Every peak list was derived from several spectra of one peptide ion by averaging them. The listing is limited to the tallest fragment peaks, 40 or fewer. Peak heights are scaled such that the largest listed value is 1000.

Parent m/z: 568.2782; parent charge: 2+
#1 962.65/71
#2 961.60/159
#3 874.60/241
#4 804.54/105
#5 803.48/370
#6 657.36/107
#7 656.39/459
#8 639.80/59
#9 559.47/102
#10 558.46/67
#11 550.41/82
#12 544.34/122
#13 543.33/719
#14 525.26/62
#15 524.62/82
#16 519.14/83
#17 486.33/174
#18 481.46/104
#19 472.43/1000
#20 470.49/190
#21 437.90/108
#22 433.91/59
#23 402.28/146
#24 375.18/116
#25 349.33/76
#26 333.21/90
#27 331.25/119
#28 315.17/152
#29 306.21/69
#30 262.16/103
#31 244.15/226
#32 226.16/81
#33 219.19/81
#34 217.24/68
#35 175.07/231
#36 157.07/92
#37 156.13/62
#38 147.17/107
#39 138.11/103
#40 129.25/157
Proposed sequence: SSSAFLGHSSR
Probability correct: 0.99
Calculated mass: 1134.5418 Da
Intensity explained: 78%
Order taken from the database: S1-A4, S9-R11
Identified fragments: 147.17 = a2, 157.07 = b2-H2O or y1-H2O, 175.07 = b2 or y1, 244.15 = b3-H2O or y2-H2O, 262.16 = b3 or y2, 315.17 = b4-H2O, 331.25 = y3-H2O, 333.21 = b4, 349.33 = y3, 402.28 = y7 2+, 437.90 = y8 2+ or b9 2+, 472.43 = y9-H2O 2+ or b10-H2O 2+, 481.46 = y9 2+ or b10 2+, 486.33 = y4, 525.26 = y5-H2O, 543.33 = y5, 544.34 = y5 M+1, 559.47 = prec-H2O 2+, 656.39 = y6, 657.36 = y6 M+1, 803.48 = y7, 804.54 = y7 M+1, 874.60 = y8 or b9, 961.60 = y9 or b10

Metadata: Species: Zea mays. These are HCD spectra. Low-resolution MS/MS; allow 0.5 m/z on fragment masses.